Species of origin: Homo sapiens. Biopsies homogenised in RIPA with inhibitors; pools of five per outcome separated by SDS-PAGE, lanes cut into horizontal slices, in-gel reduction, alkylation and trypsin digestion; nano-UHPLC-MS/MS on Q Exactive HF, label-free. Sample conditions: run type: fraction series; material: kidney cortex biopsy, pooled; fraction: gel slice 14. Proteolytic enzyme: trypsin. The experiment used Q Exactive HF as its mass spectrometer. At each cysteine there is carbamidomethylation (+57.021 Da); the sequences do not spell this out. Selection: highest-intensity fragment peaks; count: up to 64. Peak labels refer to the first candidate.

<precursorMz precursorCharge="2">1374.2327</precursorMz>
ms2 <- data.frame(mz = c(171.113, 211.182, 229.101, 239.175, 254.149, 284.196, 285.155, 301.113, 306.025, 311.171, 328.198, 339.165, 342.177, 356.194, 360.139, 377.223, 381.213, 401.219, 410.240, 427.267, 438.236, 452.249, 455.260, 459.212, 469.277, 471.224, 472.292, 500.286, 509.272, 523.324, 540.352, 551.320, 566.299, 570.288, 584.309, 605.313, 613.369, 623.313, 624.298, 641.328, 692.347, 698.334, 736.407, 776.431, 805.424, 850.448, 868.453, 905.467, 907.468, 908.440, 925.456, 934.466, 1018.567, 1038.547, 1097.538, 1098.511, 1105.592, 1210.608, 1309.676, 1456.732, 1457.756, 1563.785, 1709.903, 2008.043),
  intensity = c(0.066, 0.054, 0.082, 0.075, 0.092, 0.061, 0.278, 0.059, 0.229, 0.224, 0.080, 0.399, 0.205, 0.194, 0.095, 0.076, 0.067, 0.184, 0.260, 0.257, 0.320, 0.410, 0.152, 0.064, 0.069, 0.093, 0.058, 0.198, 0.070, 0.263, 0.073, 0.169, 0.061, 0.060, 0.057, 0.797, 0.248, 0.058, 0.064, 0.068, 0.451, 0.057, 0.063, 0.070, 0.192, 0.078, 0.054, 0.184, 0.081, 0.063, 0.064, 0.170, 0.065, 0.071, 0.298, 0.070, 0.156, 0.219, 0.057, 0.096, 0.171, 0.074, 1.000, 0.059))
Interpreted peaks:
* 171.113 = b2
* 229.101 = int. PM
* 254.149 = int. PGV
* 284.196 = int. GLL
* 285.155 = b3
* 301.113 = int. GDQ
* 342.177 = b4
* 356.194 = int. ANGL
* 360.139 = int. PMM
* 377.223 = y3
* 401.219 = int. PGVF
* 427.267 = a5
* 438.236 = b5-NH3
* 455.260 = b5
* 500.286 = int. PGVFV
* 551.320 = b6-NH3
* 605.313 = y5
* 613.369 = int. PGVFVL
* 692.347 = y6
* 805.424 = y7
* 850.448 = b9-H2O
* 868.453 = b9
* 907.468 = b10-H2O
* 908.440 = b10-NH3
* 925.456 = b10
* 934.466 = y8
* 1038.547 = b11
* 1097.538 = y9
* 1210.608 = y10
* 1309.676 = y11
* 1456.732 = y12
* 1709.903 = y15
* 2008.043 = y18
Best hit: VANGLLGDQGLPGVFVLYELSPMMVK
Reliability: 0.99
Formula: C126H203N29O35S2 | Monoisotopic mass: 2746.4438 Da | Mass error: +2.6 ppm | Explained intensity: 63% | Cleavages seen: 17 of 25 | Protein match: Endoplasmic reticulum-Golgi intermediate compartment protein 3 (ERGIC3, Q9Y282) | Residues: 308-333